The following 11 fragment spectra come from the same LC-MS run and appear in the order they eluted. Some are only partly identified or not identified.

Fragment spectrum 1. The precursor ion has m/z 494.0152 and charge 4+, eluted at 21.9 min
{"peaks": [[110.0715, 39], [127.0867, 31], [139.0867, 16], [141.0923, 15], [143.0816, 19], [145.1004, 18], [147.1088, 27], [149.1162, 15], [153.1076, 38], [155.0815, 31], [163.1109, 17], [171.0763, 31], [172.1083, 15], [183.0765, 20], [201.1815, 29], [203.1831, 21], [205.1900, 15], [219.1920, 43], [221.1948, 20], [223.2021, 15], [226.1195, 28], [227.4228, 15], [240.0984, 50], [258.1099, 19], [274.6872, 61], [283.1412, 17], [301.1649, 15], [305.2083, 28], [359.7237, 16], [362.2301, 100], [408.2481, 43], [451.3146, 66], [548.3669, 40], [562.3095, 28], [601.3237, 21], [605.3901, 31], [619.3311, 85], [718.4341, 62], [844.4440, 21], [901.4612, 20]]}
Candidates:
#1 [+304.2054]-GP[+15.9949]SGPQGP[+15.9949]SGPP[+15.9949]GPK[+304.2054] (possible, 60%)
#2 [+304.2054]-GP[+15.9949]SGPQGPSGP[+15.9949]P[+15.9949]GPK[+304.2054] (unlikely, 10%)
The doubt is over which residue is modified.
Observed mass: 1972.032 Da
Peak identities, assuming the first: b1 = 362.2301, b4 = 619.3311, y1 = 451.3146, y4 = 718.4341, y2²⁺ = 274.6872, y5²⁺ = 408.2481, y2 = 548.3669, int GP-CO = 127.0867, int GP[+15.9949] = 171.0763, y3 = 605.3901, int GP = 155.0815, intact tag = 305.2083, b3 = 562.3095, b6 = 844.4440, b4-H2O = 601.3237, b7 = 901.4612, int GP[+15.9949]-CO = 143.0816, y4²⁺ = 359.7237

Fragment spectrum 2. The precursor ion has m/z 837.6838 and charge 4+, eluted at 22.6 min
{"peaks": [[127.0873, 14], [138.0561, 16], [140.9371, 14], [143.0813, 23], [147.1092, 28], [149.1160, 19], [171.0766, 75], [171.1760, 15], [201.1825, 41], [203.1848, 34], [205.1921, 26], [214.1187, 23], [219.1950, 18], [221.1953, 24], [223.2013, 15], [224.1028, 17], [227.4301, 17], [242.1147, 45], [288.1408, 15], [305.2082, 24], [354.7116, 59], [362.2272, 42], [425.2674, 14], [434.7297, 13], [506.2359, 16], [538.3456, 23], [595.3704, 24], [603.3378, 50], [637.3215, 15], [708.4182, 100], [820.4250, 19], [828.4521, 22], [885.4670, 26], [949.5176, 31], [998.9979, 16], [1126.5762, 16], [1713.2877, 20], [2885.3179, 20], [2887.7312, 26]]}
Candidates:
#1 [+304.2054]-GPSGPQGPSGP[+15.9949]P[+15.9949]GP[+15.9949]K[+304.2054]GNSGEP[+15.9949]GAP[+15.9949]GSK[+304.2054] (unlikely, 35%)
Observed mass: 3346.706 Da
Peak identities: y4 = 708.4182, y4²⁺ = 354.7116, b4 = 603.3378, int PSG = 242.1147, b1 = 362.2272, y7 = 949.5176, b7 = 885.4670, y3 = 595.3704, y2 = 538.3456, b6 = 828.4521, int PSG-H2O = 224.1028, b10 = 1126.5762

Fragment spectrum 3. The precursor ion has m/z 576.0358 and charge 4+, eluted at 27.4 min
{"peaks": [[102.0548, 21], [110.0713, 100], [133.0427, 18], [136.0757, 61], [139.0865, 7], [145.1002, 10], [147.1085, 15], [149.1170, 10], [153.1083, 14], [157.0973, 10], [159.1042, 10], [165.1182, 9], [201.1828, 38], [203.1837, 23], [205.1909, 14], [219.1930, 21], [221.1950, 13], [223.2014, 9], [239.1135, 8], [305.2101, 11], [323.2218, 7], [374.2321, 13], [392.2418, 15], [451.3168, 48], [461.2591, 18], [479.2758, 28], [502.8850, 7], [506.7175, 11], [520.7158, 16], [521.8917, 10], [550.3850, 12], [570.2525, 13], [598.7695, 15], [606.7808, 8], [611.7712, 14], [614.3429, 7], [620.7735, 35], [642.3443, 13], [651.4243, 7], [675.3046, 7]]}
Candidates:
#1 [+304.2054]-SSYSC[+57.0215]EVTHEGSTVK[+304.2054] with a sodium ion in place of a proton (+21.982 Da); the site is not settled (possible, 40%)
Observed mass: 2300.114 Da
Peak identities: immonium H = 110.0713, immonium Y = 136.0757, y1 = 451.3168, b2 = 479.2758, immonium E = 102.0548, b2-H2O = 461.2591, immonium C(cam) = 133.0427, b1 = 392.2418, b3 = 642.3443, y2 = 550.3850, intact tag = 305.2101, int TH = 239.1135, a3 = 614.3429, y3 = 651.4243

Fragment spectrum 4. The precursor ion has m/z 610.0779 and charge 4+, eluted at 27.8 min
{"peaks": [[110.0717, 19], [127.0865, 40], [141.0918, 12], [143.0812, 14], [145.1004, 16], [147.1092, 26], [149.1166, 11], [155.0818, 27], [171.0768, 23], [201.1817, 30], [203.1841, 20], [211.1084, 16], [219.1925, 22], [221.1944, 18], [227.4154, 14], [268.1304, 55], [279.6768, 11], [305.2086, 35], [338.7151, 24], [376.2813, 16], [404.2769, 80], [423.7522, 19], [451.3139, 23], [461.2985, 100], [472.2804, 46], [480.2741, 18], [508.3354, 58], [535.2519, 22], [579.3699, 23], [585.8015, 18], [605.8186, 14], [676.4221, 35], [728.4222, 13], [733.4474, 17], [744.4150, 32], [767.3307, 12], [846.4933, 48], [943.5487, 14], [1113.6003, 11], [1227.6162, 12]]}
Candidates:
#1 [+304.2054]-VGPP[+15.9949]GP[+15.9949]SGNAGPP[+15.9949]GPP[+15.9949]GPAGK[+304.2054] (possible, 45%)
#2 [+304.2054]-VGP[+15.9949]P[+15.9949]GPSGNAGPP[+15.9949]GPP[+15.9949]GPAGK[+304.2054] (unlikely, 20%)
The doubt is over which residue is modified.
Observed mass: 2436.282 Da
Peak identities, assuming the first: b2 = 461.2985, b1 = 404.2769, y2 = 508.3354, y6 = 846.4933, y7²⁺ = 472.2804, int GP-CO = 127.0865, intact tag = 305.2086, y4 = 676.4221, int GP = 155.0818, y4²⁺ = 338.7151, y1 = 451.3139, int P[+15.9949]G = 171.0768, y3 = 579.3699, y6²⁺ = 423.7522, y5 = 733.4474, a1 = 376.2813, y7 = 943.5487, parent-NH3⁴⁺ = 605.8186, int P[+15.9949]G-CO = 143.0812, b5 = 728.4222, b11 = 1227.6162, y9 = 1113.6003

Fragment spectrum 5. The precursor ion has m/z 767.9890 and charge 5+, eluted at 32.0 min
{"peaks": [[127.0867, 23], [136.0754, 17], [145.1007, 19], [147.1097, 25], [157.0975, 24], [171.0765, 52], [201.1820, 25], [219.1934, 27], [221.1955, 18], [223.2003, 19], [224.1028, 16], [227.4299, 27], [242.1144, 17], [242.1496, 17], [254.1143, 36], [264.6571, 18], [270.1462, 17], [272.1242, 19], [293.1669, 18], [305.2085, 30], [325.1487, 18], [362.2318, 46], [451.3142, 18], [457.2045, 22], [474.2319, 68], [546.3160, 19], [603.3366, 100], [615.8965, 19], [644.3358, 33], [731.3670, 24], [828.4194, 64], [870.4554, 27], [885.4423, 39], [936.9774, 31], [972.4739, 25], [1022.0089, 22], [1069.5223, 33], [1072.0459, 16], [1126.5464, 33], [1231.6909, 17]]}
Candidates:
#1 [+304.2054]-GPSGPP[+15.9949]GPDGNK[+304.2054]GEP[+15.9949]GVVGAP[+15.9949]GTAGPSGPSGLP[+15.9949]GER (unlikely, 30%)
Observed mass: 3834.909 Da
Peak identities: b4 = 603.3366, y4 = 474.2319, y8 = 828.4194, int P[+15.9949]G = 171.0765, b1 = 362.2318, y9 = 885.4423, int P[+15.9949]GT-H2O = 254.1143, y6 = 644.3358, y12 = 1126.5464, y11 = 1069.5223, b7 = 870.4554, y10 = 972.4739, y7 = 731.3670, int GV = 157.0975, y4-NH3 = 457.2045, int P[+15.9949]GT = 272.1242, b3 = 546.3160, int GPP[+15.9949]G = 325.1487, int P[+15.9949]GV = 270.1462, int PSG = 242.1144, int PSG-H2O = 224.1028

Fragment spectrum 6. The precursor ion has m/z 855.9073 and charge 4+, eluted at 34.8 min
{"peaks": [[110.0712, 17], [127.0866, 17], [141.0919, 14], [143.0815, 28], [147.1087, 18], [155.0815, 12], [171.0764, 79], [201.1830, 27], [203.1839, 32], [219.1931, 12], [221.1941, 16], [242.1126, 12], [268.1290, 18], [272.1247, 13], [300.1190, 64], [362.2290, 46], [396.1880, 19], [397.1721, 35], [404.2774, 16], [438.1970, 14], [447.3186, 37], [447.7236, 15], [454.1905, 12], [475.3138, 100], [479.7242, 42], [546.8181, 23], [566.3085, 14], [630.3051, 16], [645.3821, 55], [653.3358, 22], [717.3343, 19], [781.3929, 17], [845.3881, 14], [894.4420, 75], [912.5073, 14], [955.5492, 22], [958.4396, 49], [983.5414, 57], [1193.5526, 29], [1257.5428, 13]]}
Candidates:
#1 [+304.2054]-GLP[+15.9949]GPP[+15.9949]GAP[+15.9949]GPQGFQGPP[+15.9949]GEP[+15.9949]GEP[+15.9949]GASGPM[+15.9949]GPR (unlikely, 35%)
Observed mass: 3419.600 Da
Peak identities: b2 = 475.3138, y10-CH4SO = 894.4420, int P[+15.9949]GE = 300.1190, b8 = 983.5414, b4 = 645.3821, y10 = 958.4396, b1 = 362.2290, y10²⁺ = 479.7242, a2 = 447.3186, int PP[+15.9949]GE = 397.1721, y13-CH4SO = 1193.5526, a8 = 955.5492, y7-CH4SO = 653.3358, int P[+15.9949]GPQ = 396.1880, y7 = 717.3343, int P[+15.9949]GP = 268.1290, y9-CH4SO = 781.3929, y6 = 630.3051, y10-CH4SO²⁺ = 447.7236, y9 = 845.3881, b7 = 912.5073, int P[+15.9949]GPP[+15.9949]G = 438.1970, y13 = 1257.5428, int P[+15.9949]GA = 242.1126

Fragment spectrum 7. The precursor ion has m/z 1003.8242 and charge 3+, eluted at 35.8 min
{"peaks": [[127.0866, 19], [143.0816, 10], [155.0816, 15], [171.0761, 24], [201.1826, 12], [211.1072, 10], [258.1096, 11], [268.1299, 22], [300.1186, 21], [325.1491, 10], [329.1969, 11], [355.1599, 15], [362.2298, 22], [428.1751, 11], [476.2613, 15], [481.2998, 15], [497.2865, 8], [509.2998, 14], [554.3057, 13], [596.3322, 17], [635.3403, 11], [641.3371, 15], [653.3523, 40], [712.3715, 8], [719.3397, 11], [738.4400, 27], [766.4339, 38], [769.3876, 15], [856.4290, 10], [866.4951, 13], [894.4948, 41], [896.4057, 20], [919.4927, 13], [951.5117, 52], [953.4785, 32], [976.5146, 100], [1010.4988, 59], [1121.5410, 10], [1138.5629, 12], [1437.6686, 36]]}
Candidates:
#1 [+304.2054]-GFSGLQGPP[+15.9949]GPP[+15.9949]GSP[+15.9949]GEQGPSGASGPAGPR (possible, 60%)
Observed mass: 3008.451 Da
Peak identities: y12 = 1010.4988, b7 = 951.5117, b6 = 894.4948, b4 = 653.3523, b5 = 766.4339, y16 = 1437.6686, y11 = 953.4785, a5 = 738.4400, int P[+15.9949]G = 171.0761, int GPP[+15.9949] = 268.1299, b1 = 362.2298, int P[+15.9949]GE = 300.1186, y20²⁺ = 896.4057, int GP-CO = 127.0866, b3 = 596.3322, int PP[+15.9949]GS = 355.1599, y7 = 641.3371, y9 = 769.3876, a2 = 481.2998, int GP = 155.0816, b2 = 509.2998, y6 = 554.3057, y13 = 1138.5629, y3 = 329.1969, int EQ = 258.1096, int P[+15.9949]GEQ = 428.1751, y16²⁺ = 719.3397, b4-H2O = 635.3403, int GPP[+15.9949]G = 325.1491, y13-NH3 = 1121.5410, y10 = 856.4290, int PP[+15.9949] = 211.1072, int P[+15.9949]G-CO = 143.0816, y5 = 497.2865, y8 = 712.3715

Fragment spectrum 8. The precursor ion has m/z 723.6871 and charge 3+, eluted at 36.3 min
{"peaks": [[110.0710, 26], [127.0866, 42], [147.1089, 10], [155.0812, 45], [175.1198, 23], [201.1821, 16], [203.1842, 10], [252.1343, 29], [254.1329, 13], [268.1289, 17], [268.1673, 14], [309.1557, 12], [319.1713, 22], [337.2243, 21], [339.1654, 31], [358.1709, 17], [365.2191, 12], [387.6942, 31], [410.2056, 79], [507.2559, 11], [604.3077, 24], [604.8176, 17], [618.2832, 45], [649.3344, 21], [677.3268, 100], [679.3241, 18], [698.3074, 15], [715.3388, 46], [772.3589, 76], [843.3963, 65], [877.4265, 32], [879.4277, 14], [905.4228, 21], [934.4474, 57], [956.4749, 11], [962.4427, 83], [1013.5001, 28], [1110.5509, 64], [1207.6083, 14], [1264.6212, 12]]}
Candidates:
#1 [+304.2054]-GP[+15.9949]P[+15.9949]GP[+15.9949]M[+15.9949]GPPGLAGPP[+15.9949]GESGR (likely, 70%)
Observed mass: 2168.039 Da
Peak identities: b7 = 962.4427, y8 = 772.3589, y9 = 843.3963, y12 = 1110.5509, y7 = 715.3388, y6 = 618.2832, int GP = 155.0812, int GP-CO = 127.0866, int AGPP[+15.9949] = 339.1654, int GPP = 252.1343, y11 = 1013.5001, y13²⁺ = 604.3077, y1 = 175.1198, y3 = 319.1713, b6 = 905.4228, int GPP[+15.9949] = 268.1289, y7²⁺ = 358.1709, y7-NH3 = 698.3074, int PGL = 268.1673, y13 = 1207.6083, int GPPG = 309.1557, y14 = 1264.6212, int PPGL = 365.2191, y10 = 956.4749, y11²⁺ = 507.2559

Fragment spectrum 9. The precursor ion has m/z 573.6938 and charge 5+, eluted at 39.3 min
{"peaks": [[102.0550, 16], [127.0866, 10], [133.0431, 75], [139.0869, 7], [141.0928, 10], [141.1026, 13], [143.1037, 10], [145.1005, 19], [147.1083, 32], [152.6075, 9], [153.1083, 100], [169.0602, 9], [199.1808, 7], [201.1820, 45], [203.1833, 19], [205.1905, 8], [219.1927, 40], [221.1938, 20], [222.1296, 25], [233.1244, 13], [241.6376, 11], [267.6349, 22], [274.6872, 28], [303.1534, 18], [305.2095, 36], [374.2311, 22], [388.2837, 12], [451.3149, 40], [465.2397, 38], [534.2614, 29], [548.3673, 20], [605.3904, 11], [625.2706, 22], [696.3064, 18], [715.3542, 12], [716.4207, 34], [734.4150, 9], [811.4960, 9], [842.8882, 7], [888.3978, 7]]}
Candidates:
#1 [+304.2054]-C[+57.0215]C[+57.0215]AADDK[+304.2054]EGC[+57.0215]FLLE[-18.0106]GPK[+304.2054] (probable, 85%)
Modifications: an iTRAQ 8-plex tag on the N-terminus, carbamidomethylation on C1, carbamidomethylation on C2, an iTRAQ 8-plex tag on K7, carbamidomethylation on C10, dehydration on E14 and an iTRAQ 8-plex tag on K17
Theoretical neutral mass: 2863.4435 Da
Share of listed intensity explained: 41%
Backbone bonds with an ion: 9 of 16
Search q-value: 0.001
Observed mass: 2863.433 Da
Order taken from the database: A4-K7, E8-C10, F11-L13
Peak identities: immonium C(cam) = 133.0431, y1 = 451.3149, b1 = 465.2397, intact tag = 305.2095, y4 = 716.4207, y2²⁺ = 274.6872, b2 = 625.2706, y2 = 548.3673, b3 = 696.3064, immonium E = 102.0550, b7²⁺ = 715.3542, y3 = 605.3904, y5-H2O = 811.4960, b10²⁺ = 888.3978

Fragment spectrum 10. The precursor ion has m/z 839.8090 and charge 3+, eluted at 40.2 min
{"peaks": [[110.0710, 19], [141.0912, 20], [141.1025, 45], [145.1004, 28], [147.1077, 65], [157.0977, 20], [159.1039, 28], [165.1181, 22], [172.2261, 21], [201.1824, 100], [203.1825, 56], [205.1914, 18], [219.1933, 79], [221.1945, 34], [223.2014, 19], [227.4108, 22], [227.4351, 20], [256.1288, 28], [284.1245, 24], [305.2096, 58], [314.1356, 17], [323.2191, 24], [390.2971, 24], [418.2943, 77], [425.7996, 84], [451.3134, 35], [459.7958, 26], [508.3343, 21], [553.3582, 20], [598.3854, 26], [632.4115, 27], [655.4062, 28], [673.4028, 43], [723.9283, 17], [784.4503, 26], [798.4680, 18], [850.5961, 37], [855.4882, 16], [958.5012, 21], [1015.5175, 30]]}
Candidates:
#1 [+304.2054]-LK[+304.2054]PEPD[+57.0215]TLC[+57.0215]AEFK[+304.2054] (unlikely, 30%)
#2 [+304.2054]-LK[+304.2054]PE[+57.0215]PDTLC[+57.0215]AEFK[+304.2054] (unlikely, 25%)
#3 [+304.2054]-LK[+304.2054]PEPDTLC[+57.0215]AE[+57.0215]FK[+304.2054] (unlikely, 20%)
The doubt is over which residue is modified.
Observed mass: 2516.405 Da
Peak identities, assuming the first: b2²⁺ = 425.7996, b1 = 418.2943, intact tag = 305.2096, b6²⁺ = 673.4028, b2 = 850.5961, y1 = 451.3134, y2 = 598.3854, a1 = 390.2971, y5 = 958.5012, y4 = 798.4680, b7²⁺ = 723.9283

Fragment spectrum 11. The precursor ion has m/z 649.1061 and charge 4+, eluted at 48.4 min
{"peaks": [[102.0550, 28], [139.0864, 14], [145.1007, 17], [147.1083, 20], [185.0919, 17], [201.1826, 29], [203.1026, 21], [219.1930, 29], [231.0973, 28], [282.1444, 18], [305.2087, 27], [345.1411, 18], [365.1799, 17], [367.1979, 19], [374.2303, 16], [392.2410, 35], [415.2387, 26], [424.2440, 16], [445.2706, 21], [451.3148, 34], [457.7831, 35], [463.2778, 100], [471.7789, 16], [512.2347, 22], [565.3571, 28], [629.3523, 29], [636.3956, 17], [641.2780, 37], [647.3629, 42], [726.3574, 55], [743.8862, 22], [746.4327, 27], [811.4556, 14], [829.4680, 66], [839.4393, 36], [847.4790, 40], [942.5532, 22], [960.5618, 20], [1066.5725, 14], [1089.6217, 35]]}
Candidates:
#1 [+304.2054]-SAPSVTLFPPSTEELN[-17.0265]ANK[+304.2054] (likely, 65%)
Observed mass: 2592.395 Da
Peak identities: b2 = 463.2778, b6-H2O = 829.4680, b4 = 647.3629, b6 = 847.4790, int PPSTEE = 641.2780, b8-H2O = 1089.6217, b1 = 392.2410, y1 = 451.3148, b4-H2O = 629.3523, int TE = 231.0973, y2 = 565.3571, immonium E = 102.0550, intact tag = 305.2087, b5 = 746.4327, y5-NH3²⁺ = 415.2387, y11²⁺ = 743.8862, int PPSTE = 512.2347, b7-H2O = 942.5532, b2-H2O = 445.2706, int TE-CO = 203.1026, b7 = 960.5618, int PPS = 282.1444, int PS = 185.0919, y3 = 636.3956

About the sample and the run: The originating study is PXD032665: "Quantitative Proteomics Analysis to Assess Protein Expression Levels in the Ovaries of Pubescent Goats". Organism: Capra hircus. Recorded for this sample: strain: Anhui white goat; material: ovary; itraq mix: prepubertal and pubertal ovaries. The protease used was trypsin. Instrument | Q Exactive HF.